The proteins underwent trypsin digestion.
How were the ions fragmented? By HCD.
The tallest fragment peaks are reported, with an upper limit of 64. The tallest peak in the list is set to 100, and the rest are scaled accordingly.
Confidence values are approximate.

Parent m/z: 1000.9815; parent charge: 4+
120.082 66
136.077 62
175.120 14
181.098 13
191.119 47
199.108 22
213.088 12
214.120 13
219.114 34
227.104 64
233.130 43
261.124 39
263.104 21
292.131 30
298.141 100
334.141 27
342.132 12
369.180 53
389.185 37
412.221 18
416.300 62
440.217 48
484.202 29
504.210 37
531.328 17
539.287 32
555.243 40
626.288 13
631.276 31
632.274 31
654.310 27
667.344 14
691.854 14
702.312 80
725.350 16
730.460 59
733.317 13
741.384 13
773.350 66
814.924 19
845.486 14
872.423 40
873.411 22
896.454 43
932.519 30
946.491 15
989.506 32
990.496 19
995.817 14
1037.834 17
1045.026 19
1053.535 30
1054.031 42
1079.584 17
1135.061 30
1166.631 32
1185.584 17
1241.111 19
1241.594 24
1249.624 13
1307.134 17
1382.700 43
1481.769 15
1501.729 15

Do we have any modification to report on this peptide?
No modification to report.

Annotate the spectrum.
ion	m/z
y1	175.120
y3	416.300
y4	531.328
y6	730.460
y7	845.486
y8	932.519
y9	1079.584
y10	1166.631
y12	1382.700
y12++	691.854
y13	1481.769
y13++	741.384
y14++	814.924
y15++	896.454
y17++	989.506
y18++	1053.535
y19++	1135.061
y20++	1185.584
y21++	1249.624
y22++	1307.134
b2	219.114
b3	334.141
b6	631.276
b7	702.312
b8	773.350
b9	872.423
y18-NH3++	1045.026
y21-NH3++	1241.111
a2	191.119
int PE-CO	199.108
int DP	213.088
int AAA	214.120
int PE	227.104
int PY-CO	233.130
int PY	261.124
int FD	263.104
int YQ	292.131
int PEA	298.141
int DPE	342.132
int PEAA	369.180
int QPY	389.185
int PEAAA	440.217
int PYQD	504.210
int PEAAAV	539.287
int PYQDQ	632.274
int PYQDQT	733.317
Imm-F	120.082
Imm-Y	136.077
y18++ isotope	1054.031

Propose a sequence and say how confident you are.
AFDPEAAAVQPYQDQTYQSVYFVSESFSDAKDKLR [confident, 99%]

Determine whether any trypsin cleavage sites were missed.
Count: 2. Location: after K31 and K33.

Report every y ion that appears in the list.
y1, y3, y4, y6, y7, y8, y9, y10, y12, y13, y14, y15, y17, y18, y19, y20, y21 and y22.

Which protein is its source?
Tyrosine 3-monooxygenase (TH, P07101), residues 442 to 476.